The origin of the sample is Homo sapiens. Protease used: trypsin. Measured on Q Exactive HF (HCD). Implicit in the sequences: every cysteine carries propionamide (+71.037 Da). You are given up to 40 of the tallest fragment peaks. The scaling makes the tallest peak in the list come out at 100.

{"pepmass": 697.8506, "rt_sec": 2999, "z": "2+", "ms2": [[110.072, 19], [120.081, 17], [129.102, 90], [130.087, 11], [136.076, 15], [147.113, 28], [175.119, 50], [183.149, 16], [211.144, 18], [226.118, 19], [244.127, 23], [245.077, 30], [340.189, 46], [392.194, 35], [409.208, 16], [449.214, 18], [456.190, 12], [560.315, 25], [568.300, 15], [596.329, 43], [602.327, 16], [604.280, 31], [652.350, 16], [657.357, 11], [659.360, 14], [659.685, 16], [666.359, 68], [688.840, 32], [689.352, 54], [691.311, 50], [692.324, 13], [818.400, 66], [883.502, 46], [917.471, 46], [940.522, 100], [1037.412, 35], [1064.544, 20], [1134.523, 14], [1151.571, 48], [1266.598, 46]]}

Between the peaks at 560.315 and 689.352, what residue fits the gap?
A residue mass of 129.043, that of glutamate (E), matches the observed gap of 129.037.

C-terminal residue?
R, that is, arginine.

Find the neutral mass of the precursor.
Multiplying (m/z − 1.00728) by 2 gives a neutral mass of 1393.687 Da.

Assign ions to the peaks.
imm F = 120.081 | y1 = 175.119 | b2-H2O = 226.118 | b2 = 244.127 | y5 = 560.315 | prec-H2O^2 = 688.840 | y6 = 689.352 | y7 = 818.400 | y8 = 917.471 | y9 = 1064.544 | y10 = 1151.571 | y11 = 1266.598

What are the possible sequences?
KDSFVEEGNTLR, probability 99%

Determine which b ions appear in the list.
b2.

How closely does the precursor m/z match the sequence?
+2.1 ppm, based on a calculated m/z of 697.8492.